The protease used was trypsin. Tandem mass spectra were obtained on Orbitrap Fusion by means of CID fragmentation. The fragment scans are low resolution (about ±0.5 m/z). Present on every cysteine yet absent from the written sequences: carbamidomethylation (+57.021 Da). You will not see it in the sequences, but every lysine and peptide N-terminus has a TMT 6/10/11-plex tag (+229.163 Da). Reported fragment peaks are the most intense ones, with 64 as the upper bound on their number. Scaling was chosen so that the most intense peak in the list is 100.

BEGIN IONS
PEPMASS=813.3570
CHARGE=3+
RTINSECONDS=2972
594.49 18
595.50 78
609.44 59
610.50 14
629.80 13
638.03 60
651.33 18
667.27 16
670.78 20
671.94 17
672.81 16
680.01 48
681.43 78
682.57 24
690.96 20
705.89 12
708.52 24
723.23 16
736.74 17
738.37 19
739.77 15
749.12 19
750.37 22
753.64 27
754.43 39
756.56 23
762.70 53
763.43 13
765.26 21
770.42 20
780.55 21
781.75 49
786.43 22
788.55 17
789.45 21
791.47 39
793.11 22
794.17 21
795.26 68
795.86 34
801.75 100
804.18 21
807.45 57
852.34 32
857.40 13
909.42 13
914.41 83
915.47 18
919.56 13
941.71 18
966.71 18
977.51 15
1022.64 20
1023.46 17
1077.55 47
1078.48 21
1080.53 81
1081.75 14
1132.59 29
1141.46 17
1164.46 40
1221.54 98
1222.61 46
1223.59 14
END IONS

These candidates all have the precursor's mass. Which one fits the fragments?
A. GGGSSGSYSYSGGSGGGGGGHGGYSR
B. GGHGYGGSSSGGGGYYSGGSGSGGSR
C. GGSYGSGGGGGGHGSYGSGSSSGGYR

Option C, GGSYGSGGGGGGHGSYGSGSSSGGYR. Matching the b and y ions to the spectrum gives 2 for A, 3 for B and 27 for C.

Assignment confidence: 99%
Peak assignments: [(770.42, "y8"), (857.40, "y9 +S"), (914.41, "y10 +G"), (1077.55, "y11 +Y"), (1164.46, "y12 +S"), (1221.54, "y13 +G"), (680.01, "y14 2+ +H"), (708.52, "y15 2+ +G"), (736.74, "y16 2+ +G"), (765.26, "y17 2+ +G"), (594.49, "b4"), (651.33, "b5 +G"), (738.37, "b6 +S"), (795.26, "b7 +G"), (852.34, "b8 +G"), (909.42, "b9 +G"), (1080.53, "b12 +GGG"), (609.44, "b13 2+ +H"), (638.03, "b14 2+ +G"), (681.43, "b15 2+ +S"), (762.70, "b16 2+ +Y"), (791.47, "b17 2+ +G"), (1022.64, "b23 2+"), (1132.59, "b25 2+ +GY"), (807.45, "p-H2O 3+"), (915.47, "y10 M+1"), (1078.48, "y11 M+1"), (1222.61, "y13 M+1")]